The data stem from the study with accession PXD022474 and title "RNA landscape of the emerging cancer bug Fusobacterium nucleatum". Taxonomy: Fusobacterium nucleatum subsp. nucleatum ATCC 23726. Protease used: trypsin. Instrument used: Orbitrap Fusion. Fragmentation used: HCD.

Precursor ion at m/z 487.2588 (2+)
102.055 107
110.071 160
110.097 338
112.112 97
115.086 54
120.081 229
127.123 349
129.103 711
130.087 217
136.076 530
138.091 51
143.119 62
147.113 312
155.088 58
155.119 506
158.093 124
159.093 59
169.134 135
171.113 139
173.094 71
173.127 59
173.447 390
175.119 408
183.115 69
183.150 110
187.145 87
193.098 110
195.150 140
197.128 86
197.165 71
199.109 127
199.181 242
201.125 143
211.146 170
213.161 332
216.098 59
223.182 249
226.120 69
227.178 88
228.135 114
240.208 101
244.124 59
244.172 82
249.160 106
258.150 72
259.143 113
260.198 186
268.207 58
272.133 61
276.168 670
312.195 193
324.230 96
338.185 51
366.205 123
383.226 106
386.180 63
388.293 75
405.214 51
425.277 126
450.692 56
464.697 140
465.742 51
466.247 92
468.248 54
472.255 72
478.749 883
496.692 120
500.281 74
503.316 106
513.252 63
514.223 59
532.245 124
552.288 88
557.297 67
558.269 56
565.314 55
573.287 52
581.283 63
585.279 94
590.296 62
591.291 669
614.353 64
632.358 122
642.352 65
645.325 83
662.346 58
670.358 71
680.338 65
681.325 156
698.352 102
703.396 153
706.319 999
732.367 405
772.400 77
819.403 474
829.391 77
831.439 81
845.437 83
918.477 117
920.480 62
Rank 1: (+26.02)-KIDWETR (0.90)
Modifications: an acetaldehyde adduct on the N-terminus | Precursor mass error: +0.2 ppm | Cleavages seen: 6 of 6 | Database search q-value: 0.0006 | Protein match: N-acetyl sugar amidotransferase (HMPREF0397_1941, D5RFF6) | Protein positions: 35-41 | Organism: Fusobacterium nucleatum | Order not shown by the fragments: none
Fragment matches:
imm(E) 102.055
a1 127.123
b1 155.119
y1-NH3 158.093
imm(W) 159.093
y1 175.119
a2 240.208
y2-NH3 259.143
b2 268.207
y2 276.168
b3-NH3 366.205
b3 383.226
y3 405.214
precursor-NH3++ 478.749
b4-NH3 552.288
y4-H2O 573.287
y4 591.291
a5 670.358
b5-H2O 680.338
b5-NH3 681.325
b5 698.352
y5 706.319
y6 819.403